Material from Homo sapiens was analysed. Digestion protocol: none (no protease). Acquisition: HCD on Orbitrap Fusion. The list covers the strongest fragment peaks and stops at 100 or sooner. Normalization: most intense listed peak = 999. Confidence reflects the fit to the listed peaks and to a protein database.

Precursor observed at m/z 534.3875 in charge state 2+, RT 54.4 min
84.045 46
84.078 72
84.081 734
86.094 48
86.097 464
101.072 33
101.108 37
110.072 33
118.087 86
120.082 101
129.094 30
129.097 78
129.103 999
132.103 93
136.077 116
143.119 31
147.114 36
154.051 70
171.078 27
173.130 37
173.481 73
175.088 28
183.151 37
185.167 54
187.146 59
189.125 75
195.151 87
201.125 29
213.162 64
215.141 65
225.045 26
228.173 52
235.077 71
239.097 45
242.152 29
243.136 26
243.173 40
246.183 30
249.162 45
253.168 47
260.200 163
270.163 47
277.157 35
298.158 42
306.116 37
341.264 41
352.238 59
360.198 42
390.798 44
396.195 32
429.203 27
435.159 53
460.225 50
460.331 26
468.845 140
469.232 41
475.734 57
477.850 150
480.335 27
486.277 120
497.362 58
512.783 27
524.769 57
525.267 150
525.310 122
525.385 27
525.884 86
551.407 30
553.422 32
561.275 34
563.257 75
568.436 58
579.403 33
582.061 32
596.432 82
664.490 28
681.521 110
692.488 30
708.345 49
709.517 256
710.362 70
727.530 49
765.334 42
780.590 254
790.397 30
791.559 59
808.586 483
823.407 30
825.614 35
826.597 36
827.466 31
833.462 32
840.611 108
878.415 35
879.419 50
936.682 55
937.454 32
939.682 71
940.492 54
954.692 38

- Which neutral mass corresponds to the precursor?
  The value is 1066.760 Da, the product of (m/z − 1.00728) and 2.

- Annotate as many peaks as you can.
  132.10 -> y1 +I, 260.20 -> y2 +K, 727.53 -> y6, 840.61 -> y7 +L, 939.68 -> y8 +V, 228.17 -> b2 +KV, 497.36 -> b4 +LR, 596.43 -> b5 +V, 709.52 -> b6 +L, 808.59 -> b7 +V, 936.68 -> b8 +K, 468.85 -> b8++, 243.17 -> y2-NH3, 480.34 -> b4-NH3, 579.40 -> b5-NH3, 692.49 -> b6-NH3, 791.56 -> b7-NH3, 460.33 -> b8-NH3++, 101.11 -> a1, 568.44 -> a5, 681.52 -> a6, 780.59 -> a7, 525.39 -> precursor-H2O++, 525.88 -> precursor-NH3++, 84.08 -> K-NH3 immonium, 86.10 -> L/I immonium

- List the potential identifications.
    KVLRVLVKI: confident

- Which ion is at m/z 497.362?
  Peak at m/z 497.362, assigned b4: the first 4 residues (KVLR), charge 1+.

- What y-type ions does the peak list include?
  y1, y2, y6, y7 and y8.